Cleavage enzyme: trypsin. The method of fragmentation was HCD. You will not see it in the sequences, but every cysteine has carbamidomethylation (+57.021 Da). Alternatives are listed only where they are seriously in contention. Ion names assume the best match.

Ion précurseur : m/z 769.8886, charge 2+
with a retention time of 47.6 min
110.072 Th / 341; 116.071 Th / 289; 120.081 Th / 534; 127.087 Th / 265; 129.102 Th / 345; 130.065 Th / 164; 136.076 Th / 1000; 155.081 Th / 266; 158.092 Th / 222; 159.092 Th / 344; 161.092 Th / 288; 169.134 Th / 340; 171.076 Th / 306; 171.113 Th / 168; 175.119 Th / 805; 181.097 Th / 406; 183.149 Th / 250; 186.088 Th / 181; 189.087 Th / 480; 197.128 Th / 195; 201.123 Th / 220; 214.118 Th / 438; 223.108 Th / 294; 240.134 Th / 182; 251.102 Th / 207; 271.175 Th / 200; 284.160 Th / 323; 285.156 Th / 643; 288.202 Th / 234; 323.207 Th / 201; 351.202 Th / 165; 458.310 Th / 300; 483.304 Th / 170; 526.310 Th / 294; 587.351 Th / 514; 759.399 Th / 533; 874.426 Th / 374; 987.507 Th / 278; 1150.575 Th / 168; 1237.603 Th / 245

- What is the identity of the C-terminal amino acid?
  Arginine, symbol R.

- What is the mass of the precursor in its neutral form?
  The calculation (m/z − 1.00728) × 2 returns 1537.763 Da.

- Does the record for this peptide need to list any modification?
  No, there is none to report.

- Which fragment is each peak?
  175.119 → y1 +R
288.202 → y2 +L
458.310 → y4 +GI
587.351 → y5 +E
759.399 → y7 +GD
874.426 → y8 +D
987.507 → y9 +I
1150.575 → y10 +Y
1237.603 → y11 +S
189.087 → b2 +ST
158.092 → y1-NH3
271.175 → y2-NH3
171.076 → b2-H2O
284.160 → b3-H2O
161.092 → a2
171.113 → internal GI
201.123 → internal IS
223.108 → internal SY-CO
251.102 → internal SY
136.076 → imm(Y)

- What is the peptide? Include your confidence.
  STISYIDGDEGILR - very high

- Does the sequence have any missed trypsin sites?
  No site was missed.